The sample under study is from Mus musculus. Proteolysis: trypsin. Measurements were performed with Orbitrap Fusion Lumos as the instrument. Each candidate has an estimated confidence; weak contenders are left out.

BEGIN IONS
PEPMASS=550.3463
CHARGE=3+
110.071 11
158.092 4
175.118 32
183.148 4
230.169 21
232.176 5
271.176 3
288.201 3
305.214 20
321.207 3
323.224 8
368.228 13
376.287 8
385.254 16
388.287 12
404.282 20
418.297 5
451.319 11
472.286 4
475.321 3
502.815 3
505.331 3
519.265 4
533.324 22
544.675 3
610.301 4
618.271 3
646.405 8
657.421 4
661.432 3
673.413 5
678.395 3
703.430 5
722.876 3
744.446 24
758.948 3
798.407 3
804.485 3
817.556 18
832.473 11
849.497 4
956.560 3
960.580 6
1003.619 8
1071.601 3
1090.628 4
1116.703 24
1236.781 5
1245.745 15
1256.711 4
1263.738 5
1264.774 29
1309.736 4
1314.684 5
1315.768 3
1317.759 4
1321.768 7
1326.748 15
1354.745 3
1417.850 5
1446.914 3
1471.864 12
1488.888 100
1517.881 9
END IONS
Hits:
1) (+304.21)-VELGEK(+304.21)PLR | very strong
Mods: a TMTpro tag on the N-terminus and a TMTpro tag on K6 | Calculated monoisotopic mass: 1648.0169 Da | Error: +0.1 ppm | Share of listed intensity explained: 43% | Bond coverage: 8 of 8 | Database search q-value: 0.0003 | Protein match: Extended synaptotagmin-1 (Esyt1, Q3U7R1) | Residues: 174-182 | Observed mass: 1648.017 Da
Peaks accounted for: y1-NH3 = 158.092, y1 = 175.118, y2-NH3 = 271.176, y2 = 288.201, whole tag = 305.214, y3-NH3 = 368.228, a1 = 376.287, y3 = 385.254, b1 = 404.282, a2 = 505.331, b2 = 533.324, b3 = 646.405, b4 = 703.430, y4 = 817.556, b5 = 832.473, y6 = 1003.619, y7 = 1116.703, a6 = 1236.781, y8 = 1245.745, b6 = 1264.774